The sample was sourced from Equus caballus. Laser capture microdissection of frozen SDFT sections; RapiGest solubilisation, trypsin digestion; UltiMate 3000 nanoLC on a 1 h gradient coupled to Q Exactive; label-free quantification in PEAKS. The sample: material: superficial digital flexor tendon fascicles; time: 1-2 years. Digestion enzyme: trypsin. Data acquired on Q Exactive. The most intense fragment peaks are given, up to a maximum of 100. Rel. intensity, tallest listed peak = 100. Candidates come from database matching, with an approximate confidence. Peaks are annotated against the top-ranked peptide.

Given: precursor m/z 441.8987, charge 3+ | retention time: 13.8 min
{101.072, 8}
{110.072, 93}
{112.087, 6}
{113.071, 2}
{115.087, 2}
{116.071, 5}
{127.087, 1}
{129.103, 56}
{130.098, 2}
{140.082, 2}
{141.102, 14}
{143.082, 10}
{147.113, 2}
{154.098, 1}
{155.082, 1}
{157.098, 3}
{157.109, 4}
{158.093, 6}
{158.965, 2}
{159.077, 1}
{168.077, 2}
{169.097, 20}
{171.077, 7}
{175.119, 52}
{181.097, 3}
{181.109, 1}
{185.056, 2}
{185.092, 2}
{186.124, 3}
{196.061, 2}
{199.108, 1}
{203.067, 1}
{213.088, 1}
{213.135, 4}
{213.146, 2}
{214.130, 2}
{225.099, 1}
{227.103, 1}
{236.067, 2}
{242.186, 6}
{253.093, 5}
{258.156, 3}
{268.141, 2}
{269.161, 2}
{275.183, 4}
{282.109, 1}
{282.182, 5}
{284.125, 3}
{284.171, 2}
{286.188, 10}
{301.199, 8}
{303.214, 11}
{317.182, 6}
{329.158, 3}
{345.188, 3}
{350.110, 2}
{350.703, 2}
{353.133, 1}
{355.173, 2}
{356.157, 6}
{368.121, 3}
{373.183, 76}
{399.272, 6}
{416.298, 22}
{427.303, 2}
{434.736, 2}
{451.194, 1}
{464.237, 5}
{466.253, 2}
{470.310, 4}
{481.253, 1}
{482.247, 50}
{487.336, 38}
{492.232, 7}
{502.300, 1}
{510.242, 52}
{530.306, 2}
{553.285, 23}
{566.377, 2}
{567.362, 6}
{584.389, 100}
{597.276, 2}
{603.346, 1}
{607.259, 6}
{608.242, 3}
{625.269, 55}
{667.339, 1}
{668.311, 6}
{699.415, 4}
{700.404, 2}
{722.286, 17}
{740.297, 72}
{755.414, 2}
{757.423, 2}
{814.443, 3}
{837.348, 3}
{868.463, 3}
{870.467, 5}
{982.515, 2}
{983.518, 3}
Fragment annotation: y1 +R = 175.119, y2 +K = 303.214, y3 +L = 416.298, y4 +A = 487.336, y5 +P = 584.389, y6 +D = 699.415, y7 +D = 814.443, b2 +RT = 258.156, b3 +D = 373.183, b4 +H = 510.242, b5 +D = 625.269, b6 +D = 740.297, b7 +P = 837.348, y1-H2O = 157.109, y1-NH3 = 158.093, y2-NH3 = 286.188, y3-NH3 = 399.272, y4-NH3 = 470.310, y5-NH3 = 567.362, b3-H2O = 355.173, b3-NH3 = 356.157, b4-H2O = 492.232, b5-H2O = 607.259, b5-NH3 = 608.242, b6-H2O = 722.286, a3 = 345.188, a4 = 482.247, a5 = 597.276, internal PA-CO = 141.102, internal PA = 169.097, internal DP-CO = 185.092, internal DP = 213.088, internal DH-CO = 225.099, internal LK = 242.186, internal DH = 253.093, internal PAL = 282.182, internal DPA = 284.125, internal DHD = 368.121, immonium H = 110.072, immonium R-NH3 = 112.087
Leading candidate: RTDHDDPALKR
Conf.: 99%
Lower-ranked matches: nothing close
Formula: C54H90N20O19
Calculated monoisotopic mass: 1322.6691 Da
Share of listed intensity explained: 77%
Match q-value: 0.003